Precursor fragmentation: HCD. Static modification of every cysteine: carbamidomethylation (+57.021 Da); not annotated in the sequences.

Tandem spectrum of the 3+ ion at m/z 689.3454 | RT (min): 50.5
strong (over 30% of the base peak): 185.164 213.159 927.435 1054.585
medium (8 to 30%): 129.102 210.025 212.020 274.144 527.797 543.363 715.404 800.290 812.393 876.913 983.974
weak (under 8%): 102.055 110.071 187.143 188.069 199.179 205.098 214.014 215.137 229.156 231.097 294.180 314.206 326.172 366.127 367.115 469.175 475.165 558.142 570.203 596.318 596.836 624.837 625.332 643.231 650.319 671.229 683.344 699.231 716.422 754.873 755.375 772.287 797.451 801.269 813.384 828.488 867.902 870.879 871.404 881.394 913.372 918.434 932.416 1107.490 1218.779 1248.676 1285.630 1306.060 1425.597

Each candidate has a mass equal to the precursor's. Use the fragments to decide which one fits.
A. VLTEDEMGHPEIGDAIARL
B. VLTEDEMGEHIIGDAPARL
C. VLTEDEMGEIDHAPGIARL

The answer is A, VLTEDEMGHPEIGDAIARL. Count of matched b and y ions: 15 for A, 10 for B and 10 for C.

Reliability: 0.99
Ions assigned: 543.36 = y5, 715.40 = y7 +GD, 828.49 = y8 +I, 1054.59 = y10 +PE, 527.80 = y10^2+, 596.32 = y11^2+ +H, 1248.68 = y12 +G, 624.84 = y12^2+, 754.87 = y14^2+ +EM, 812.39 = y15^2+ +D, 876.91 = y16^2+ +E, 927.44 = y17^2+ +T, 983.97 = y18^2+ +L, 213.16 = b2 +VL, 314.21 = b3 +T, 867.90 = y16-H2O^2+, 918.43 = y17-H2O^2+, 185.16 = a2, 683.34 = prec-H2O^3+, 187.14 = int LT-CO, 215.14 = int LT, 231.10 = int TE, 475.17 = int TEDE, 102.06 = E immonium, 110.07 = H immonium, 755.38 = y14^2+ iso1